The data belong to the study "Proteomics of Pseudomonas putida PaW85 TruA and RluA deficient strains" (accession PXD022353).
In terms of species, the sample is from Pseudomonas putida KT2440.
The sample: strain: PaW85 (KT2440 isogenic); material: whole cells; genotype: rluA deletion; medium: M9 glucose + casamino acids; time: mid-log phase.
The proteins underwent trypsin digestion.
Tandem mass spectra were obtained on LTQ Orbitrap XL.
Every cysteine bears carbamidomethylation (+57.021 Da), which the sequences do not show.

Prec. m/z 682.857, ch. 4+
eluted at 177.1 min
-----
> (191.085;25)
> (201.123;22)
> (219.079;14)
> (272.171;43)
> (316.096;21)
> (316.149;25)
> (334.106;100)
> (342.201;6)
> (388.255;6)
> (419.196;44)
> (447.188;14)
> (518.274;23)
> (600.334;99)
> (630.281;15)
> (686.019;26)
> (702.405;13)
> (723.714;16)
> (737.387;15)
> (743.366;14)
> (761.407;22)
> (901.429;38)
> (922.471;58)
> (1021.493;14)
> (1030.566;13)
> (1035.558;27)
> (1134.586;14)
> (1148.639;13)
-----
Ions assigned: 388.255 y4; 600.334 y6 +PD; 737.387 y7 +H; 922.471 y9 +NA; 1035.558 y10 +I; 518.274 y10(2+); 1148.639 y11 +L; 686.019 y20(3+); 723.714 y21(3+) +L; 761.407 y22(3+) +L; 219.079 b2 +MS; 334.106 b3 +D; 447.188 b4 +I; 316.096 b3-H2O; 191.085 a2; 419.196 a4; 201.123 int LS; 316.149 int SDI; 342.201 int DIL
Best candidate: MSDILLSANHADQLALINAHPDLAGK [0.90]
Mods: none
Formula: C118H194N34O38S
Explained intensity: 78%
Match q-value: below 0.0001
Protein's organism: Pseudomonas putida
Neutral mass: 2727.399 Da
Residues the ladder does not order: M1-S2, S7-A15, N18-A19, P21-D22, L23-K26